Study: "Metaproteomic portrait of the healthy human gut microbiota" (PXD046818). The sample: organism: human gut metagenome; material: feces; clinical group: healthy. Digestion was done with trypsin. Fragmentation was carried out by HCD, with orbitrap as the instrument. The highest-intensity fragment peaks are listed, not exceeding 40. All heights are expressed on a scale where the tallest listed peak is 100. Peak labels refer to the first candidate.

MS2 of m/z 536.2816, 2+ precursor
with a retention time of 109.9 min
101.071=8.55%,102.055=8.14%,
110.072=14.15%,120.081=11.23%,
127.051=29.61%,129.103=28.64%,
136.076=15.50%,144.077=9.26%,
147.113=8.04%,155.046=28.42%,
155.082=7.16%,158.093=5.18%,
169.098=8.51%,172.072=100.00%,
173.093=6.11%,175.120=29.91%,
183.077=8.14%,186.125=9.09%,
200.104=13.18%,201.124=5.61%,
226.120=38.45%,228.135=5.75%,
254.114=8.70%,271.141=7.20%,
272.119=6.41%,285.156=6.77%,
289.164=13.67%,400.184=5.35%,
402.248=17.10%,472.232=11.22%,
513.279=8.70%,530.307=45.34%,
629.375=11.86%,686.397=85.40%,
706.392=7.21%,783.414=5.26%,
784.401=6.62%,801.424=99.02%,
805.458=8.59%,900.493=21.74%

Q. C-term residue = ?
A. Residue: arginine (R).

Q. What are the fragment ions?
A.
m/z 175.120: y1
m/z 289.164: y2
m/z 402.248: y3
m/z 530.307: y4
m/z 629.375: y5
m/z 686.397: y6
m/z 801.424: y7
m/z 900.493: y8
m/z 172.072: b2
m/z 271.141: b3
m/z 158.093: y1-NH3
m/z 513.279: y4-NH3
m/z 784.401: y7-NH3
m/z 155.046: b2-NH3
m/z 254.114: b3-NH3
m/z 144.077: a2
m/z 228.135: internal VQ
m/z 285.156: internal GVQ
m/z 400.184: internal DGVQ
m/z 101.071: Q immonium

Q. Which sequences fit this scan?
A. GNVDGVQINR
Probability: 0.99

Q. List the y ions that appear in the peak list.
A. y1, y2, y3, y4, y5, y6, y7 and y8.

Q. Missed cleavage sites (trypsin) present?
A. None were missed.